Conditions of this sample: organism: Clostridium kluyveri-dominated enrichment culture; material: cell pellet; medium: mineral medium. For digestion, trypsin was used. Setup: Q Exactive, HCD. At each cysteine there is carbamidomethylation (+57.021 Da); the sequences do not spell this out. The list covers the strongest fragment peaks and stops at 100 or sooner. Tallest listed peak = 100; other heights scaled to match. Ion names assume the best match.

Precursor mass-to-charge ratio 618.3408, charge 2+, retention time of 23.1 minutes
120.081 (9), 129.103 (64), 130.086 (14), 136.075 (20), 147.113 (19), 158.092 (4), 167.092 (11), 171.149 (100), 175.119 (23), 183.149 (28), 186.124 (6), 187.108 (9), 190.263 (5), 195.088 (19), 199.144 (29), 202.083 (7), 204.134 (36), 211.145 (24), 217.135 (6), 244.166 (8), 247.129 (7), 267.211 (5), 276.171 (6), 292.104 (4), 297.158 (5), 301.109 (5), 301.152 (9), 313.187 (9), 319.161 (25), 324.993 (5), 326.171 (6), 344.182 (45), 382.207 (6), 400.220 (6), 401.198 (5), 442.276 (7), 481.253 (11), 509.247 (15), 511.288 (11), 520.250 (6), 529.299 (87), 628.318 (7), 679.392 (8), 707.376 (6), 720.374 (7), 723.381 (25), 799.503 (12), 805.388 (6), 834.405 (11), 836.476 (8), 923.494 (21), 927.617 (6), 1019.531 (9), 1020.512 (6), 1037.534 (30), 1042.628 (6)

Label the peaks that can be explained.
129.103 y1-H2O, 130.086 y1-NH3, 147.113 y1, 167.092 internal GH-CO, 171.149 a2, 183.149 internal PI-CO, 186.124 y2-H2O, 187.108 y2-NH3, 195.088 internal GH, 199.144 b2, 202.083 internal NS, 204.134 y2, 211.145 internal PI, 301.152 y3-H2O, 313.187 b3, 319.161 y3, 326.171 internal PID, 382.207 b4-H2O, 400.220 b4, 511.288 y5-H2O, 529.299 y5, 679.392 a7, 707.376 b7, 723.381 y7, 923.494 y9, 1019.531 y10-H2O, 1020.512 y10-NH3, 1037.534 y10

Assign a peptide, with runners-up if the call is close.
VVNSLGHPIDGK
Probability: 0.99

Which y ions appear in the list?
y1, y2, y3, y5, y7, y9 and y10.

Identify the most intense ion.
m/z 171.149 represents a2, namely the first 2 residues (VV), charge 1+, minus CO.

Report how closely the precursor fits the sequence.
The theoretical value, m/z 618.3408, yields a relative error of 0.0 ppm.

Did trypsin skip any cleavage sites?
Zero.